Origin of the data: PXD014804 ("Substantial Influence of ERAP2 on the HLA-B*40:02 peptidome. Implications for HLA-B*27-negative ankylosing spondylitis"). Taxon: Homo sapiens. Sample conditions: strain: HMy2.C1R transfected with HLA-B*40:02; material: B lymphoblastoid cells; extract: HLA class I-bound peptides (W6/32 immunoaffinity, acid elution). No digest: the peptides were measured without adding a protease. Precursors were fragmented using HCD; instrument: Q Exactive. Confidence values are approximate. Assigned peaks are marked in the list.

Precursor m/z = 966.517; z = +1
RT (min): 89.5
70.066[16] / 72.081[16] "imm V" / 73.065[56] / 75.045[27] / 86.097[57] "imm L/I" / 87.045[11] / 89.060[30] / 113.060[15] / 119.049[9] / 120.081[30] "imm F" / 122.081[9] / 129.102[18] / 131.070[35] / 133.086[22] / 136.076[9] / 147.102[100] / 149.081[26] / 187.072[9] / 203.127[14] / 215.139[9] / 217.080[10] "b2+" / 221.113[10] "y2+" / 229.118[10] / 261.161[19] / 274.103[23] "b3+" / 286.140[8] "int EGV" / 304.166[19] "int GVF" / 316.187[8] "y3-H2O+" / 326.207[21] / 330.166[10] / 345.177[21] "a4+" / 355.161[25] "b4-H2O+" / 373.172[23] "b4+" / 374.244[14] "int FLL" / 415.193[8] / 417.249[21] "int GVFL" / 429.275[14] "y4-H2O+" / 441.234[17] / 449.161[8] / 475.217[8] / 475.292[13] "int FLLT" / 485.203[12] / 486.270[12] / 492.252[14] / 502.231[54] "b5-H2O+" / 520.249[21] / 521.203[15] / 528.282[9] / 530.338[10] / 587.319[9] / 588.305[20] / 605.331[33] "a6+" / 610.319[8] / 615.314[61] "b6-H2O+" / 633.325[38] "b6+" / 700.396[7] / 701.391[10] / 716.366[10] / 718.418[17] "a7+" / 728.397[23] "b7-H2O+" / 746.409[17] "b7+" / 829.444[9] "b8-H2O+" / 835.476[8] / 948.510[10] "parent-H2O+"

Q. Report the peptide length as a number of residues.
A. 9 residues.

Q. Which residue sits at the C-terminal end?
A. Threonine, written T.

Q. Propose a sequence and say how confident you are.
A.
1. SEGVFLLTT (confidence 0.99)

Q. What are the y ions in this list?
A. y2.